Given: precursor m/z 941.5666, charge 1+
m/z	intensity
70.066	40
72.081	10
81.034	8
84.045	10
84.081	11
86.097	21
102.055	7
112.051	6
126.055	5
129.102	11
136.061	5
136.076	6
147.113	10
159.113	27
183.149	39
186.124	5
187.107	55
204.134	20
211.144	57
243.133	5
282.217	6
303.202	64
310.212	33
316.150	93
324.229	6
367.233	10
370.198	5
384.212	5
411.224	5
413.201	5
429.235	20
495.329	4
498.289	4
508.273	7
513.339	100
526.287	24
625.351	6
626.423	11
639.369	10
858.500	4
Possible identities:
1. SVELPIVGK, probability 99%
Formula: C43H76N10O13 | Precursor mass error: -0.0 ppm | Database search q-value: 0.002 | Species: Homo sapiens | Stretches of unproven order: S1-V2
Peaks accounted for: 147.113 is y1 | 204.134 is y2 | 303.202 is y3 | 513.339 is y5 | 626.423 is y6 | 187.107 is b2 | 316.150 is b3 | 429.235 is b4 | 526.287 is b5 | 639.369 is b6 | 129.102 is y1-H2O | 186.124 is y2-H2O | 411.224 is b4-H2O | 508.273 is b5-H2O | 159.113 is a2 | 498.289 is a5 | 183.149 is internal LP-CO | 211.144 is internal LP | 243.133 is internal EL | 310.212 is internal PIV | 324.229 is internal LPI | 367.233 is internal PIVG | 70.066 is Imm-P | 72.081 is Imm-V | 84.045 is Imm-E-H2O | 84.081 is Imm-K-NH3 | 86.097 is Imm-L/I | 102.055 is Imm-E

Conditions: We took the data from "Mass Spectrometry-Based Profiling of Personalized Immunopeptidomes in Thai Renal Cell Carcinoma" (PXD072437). organism=Homo sapiens. Sample conditions: material: kidney tumour tissue; clinical group: renal cell carcinoma; extract: HLA class I immunopeptides (W6/32 immunoprecipitation); fraction: 3. The peptides were measured without protease digestion. Acquisition instrument: Q Exactive HF.